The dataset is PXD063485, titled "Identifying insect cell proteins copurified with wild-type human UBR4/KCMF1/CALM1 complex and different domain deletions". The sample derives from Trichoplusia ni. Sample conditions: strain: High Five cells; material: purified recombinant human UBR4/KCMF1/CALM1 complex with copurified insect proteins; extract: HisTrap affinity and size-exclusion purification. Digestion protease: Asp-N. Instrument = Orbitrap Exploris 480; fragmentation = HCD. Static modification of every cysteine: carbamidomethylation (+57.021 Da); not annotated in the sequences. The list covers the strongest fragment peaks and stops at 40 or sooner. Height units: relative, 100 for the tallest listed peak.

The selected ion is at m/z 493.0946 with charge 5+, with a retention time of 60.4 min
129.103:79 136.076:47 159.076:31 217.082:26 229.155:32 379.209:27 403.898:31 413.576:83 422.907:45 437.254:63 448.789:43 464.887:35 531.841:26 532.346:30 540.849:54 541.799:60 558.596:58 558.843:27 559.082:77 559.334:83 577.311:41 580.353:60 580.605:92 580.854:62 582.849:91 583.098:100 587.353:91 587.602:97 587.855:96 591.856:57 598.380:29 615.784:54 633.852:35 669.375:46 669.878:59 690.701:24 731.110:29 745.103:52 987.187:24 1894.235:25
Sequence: DQARRNNVKALALAEKRGIKLP (prob. 0.60) or other (prob. 0.40)
Ions assigned: 541.799: b(9)^2; 669.878: b(12)^2 M+1; 745.103: b(20)^3; 669.375: b(12)^2; 422.907: b(11)^3; 577.311: b(10)^2; 633.852: b(11)^2; 229.155: y(2); 598.380: y(11)^2